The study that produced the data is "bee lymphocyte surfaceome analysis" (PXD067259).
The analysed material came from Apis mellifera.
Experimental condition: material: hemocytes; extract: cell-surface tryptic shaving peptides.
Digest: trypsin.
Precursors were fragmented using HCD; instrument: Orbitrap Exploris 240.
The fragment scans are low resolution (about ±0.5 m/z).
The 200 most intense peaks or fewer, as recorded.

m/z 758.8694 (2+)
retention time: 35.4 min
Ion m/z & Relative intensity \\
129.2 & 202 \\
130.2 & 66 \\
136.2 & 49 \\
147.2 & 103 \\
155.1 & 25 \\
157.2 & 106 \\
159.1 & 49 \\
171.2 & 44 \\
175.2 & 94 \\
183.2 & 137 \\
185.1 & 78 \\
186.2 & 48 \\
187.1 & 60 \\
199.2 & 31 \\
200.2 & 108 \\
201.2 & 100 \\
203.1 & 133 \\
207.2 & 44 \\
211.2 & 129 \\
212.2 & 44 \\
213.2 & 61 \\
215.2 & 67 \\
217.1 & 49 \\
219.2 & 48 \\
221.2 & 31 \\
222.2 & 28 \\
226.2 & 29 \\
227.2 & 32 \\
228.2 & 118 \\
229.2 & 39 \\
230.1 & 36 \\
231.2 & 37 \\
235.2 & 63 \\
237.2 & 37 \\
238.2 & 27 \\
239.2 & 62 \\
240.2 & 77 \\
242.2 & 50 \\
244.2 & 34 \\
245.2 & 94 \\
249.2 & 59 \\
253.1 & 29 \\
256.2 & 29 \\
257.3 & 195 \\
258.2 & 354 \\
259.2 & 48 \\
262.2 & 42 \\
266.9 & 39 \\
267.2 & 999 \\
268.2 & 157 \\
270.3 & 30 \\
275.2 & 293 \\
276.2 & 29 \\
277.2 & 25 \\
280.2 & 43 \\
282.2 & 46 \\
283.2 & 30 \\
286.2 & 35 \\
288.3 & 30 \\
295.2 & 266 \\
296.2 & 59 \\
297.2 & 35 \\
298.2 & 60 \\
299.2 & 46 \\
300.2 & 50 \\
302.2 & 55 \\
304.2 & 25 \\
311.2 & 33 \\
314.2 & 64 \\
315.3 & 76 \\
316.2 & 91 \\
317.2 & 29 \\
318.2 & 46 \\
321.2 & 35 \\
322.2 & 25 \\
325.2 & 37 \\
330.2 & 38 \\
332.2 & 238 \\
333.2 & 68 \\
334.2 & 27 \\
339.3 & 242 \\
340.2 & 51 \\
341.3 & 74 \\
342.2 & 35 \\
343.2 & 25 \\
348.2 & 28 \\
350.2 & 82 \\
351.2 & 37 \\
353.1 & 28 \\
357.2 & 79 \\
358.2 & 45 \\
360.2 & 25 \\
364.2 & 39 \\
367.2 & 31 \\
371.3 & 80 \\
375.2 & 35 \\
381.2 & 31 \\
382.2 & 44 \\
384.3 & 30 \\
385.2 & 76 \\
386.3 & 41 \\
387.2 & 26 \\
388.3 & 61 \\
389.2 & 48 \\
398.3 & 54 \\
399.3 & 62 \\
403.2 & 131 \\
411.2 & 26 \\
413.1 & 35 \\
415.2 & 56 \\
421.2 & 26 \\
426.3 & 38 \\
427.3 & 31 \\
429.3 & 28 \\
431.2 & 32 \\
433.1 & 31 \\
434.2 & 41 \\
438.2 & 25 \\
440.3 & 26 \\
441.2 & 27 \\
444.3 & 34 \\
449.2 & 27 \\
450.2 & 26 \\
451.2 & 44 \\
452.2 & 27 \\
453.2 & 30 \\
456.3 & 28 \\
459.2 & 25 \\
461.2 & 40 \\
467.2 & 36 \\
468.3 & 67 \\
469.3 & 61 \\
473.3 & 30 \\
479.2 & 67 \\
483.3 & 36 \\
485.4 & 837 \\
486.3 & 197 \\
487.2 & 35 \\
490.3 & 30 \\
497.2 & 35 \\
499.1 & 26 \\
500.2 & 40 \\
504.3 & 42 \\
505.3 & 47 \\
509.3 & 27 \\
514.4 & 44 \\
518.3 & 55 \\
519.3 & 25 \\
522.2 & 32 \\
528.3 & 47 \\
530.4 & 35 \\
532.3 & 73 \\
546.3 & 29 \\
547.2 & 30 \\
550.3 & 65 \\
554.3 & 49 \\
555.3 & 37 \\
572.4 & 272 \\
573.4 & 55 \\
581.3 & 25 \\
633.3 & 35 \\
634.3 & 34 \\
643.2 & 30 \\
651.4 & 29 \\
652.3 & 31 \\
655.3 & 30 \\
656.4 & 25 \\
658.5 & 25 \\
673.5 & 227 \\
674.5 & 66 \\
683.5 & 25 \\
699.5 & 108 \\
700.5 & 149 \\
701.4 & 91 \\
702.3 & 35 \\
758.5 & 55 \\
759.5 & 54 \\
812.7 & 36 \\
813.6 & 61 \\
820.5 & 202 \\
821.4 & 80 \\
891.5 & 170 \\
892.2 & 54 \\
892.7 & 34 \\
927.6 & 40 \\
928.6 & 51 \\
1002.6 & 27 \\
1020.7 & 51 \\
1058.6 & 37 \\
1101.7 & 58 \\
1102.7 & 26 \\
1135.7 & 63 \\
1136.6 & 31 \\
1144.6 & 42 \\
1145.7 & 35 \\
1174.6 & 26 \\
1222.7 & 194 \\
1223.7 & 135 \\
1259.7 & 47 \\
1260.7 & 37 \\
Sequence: FFSDEAFTSPIQK - 99%
Modified residues: none
Chemical formula: C71H101N15O22
From protein: Dolichyl-diphosphooligosaccharide--protein glycosyltransferase 48 kDa subunit (552051, A0A7M7IM62)
Taxon: Apis mellifera
Specificity: one end was not made by the enzyme
Order not shown by the fragments: none
Peak annotations:
147.2  y1
275.2  y2
388.3  y3
485.4  y4
572.4  y5
673.5  y6
820.5  y7
891.5  y8
1222.7  y11
295.2  b2
382.2  b3
497.2  b4
129.2  y1-18
257.3  y2-18
258.2  y2-17
371.3  y3-17
1002.6  y9-18
479.2  b4-18
267.2  a2
486.3  y4 isotope
573.4  y5 isotope
674.5  y6 isotope
821.4  y7 isotope
1223.7  y11 isotope